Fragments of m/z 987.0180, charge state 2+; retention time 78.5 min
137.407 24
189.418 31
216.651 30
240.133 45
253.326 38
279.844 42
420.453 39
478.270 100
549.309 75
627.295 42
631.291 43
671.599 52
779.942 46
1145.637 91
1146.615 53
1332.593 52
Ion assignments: b3-H2O at 240.133 | y4 at 478.270 | y5 at 549.309 | y10 at 1145.637
Match: GVTYFLM[+15.9949]PLC[+57.0215]LLAPFSK [60%]
Measured neutral mass: 1972.021 Da

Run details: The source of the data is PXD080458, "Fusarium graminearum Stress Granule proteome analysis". The sample under study is from Fusarium graminearum. Conditions of this sample: extract: stress granule-enriched fraction. The sample was digested using trypsin. Spectrometer: Q Exactive.